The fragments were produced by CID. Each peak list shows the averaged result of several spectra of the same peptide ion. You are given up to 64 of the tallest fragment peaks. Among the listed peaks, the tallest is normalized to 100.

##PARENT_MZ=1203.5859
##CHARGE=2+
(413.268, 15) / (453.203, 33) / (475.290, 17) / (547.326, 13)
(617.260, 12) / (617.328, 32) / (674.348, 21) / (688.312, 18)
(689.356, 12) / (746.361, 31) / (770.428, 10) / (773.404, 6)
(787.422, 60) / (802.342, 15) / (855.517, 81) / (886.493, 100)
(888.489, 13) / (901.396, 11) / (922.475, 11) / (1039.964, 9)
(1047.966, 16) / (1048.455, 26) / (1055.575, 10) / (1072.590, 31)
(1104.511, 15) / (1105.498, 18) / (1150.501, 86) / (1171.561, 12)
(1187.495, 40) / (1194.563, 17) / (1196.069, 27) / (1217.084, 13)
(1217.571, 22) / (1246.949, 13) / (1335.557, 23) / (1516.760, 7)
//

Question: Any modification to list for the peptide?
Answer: Yes, the peptide is modified: oxidation on M6.

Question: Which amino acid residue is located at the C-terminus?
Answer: R, that is, arginine.

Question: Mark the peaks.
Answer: 453.203 y3, 802.342 y6, 901.396 y7, 1187.495 y10, 1047.966 y19^2+, 1104.511 y20^2+, 413.268 b4, 617.328 b6, 674.348 b7, 787.422 b8, 886.493 b9, 1072.590 b11, 1171.561 precursor-64^2+, 1194.563 precursor-18^2+, 1048.455 y19^2+ isotope

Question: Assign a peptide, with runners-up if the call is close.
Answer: VVITGM[+15.9949]GLVSVFGNDVDAYYDR, high

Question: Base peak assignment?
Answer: The signal at m/z 886.493 is annotated b9: the first 9 residues (VVITGMGLV), charge 1+.